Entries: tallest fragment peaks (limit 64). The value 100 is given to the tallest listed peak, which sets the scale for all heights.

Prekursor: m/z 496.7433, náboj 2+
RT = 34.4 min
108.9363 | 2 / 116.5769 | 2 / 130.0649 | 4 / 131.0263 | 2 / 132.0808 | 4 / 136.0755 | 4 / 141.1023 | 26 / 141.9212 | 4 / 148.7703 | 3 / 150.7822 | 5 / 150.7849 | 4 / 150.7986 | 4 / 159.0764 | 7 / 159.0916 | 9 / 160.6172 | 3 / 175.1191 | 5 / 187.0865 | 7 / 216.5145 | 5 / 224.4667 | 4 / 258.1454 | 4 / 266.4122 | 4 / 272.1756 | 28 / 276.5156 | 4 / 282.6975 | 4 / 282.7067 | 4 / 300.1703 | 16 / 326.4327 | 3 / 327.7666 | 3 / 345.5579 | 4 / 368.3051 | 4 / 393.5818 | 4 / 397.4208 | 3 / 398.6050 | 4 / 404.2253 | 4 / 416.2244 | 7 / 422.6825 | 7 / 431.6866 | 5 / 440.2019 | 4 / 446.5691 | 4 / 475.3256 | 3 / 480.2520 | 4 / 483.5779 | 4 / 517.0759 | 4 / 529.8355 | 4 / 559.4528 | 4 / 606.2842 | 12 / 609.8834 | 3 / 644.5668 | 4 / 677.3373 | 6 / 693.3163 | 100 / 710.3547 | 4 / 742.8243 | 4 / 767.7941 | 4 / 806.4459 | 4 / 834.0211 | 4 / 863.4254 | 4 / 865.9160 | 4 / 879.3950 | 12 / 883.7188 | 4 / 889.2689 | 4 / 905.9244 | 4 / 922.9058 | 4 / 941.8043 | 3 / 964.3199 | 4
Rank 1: LWSSDQTR
Match probability: 0.99
Formula: C42H65N13O15 | Monoisotopic mass: 991.4723 Da | Precursor mass error: -0.3 ppm | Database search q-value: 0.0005 | Taxon: Chlamydomonas reinhardtii
Peak identities: immonium W 159.0916, y1 175.1191, a2 272.1756, b2 300.1703, y3 404.2253, y7-NH3^2 431.6866, y7^2 440.2019, y5 606.2842, y6 693.3163, y7 879.3950

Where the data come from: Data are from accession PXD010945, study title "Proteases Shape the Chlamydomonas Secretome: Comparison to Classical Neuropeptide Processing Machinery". The material is from Chlamydomonas reinhardtii. Recorded for this sample: material: soluble secretome of mating gametes; extract: SDS-PAGE gel slice, tryptic digest. The peptides come from proteins digested with trypsin. Spectra from Orbitrap Fusion.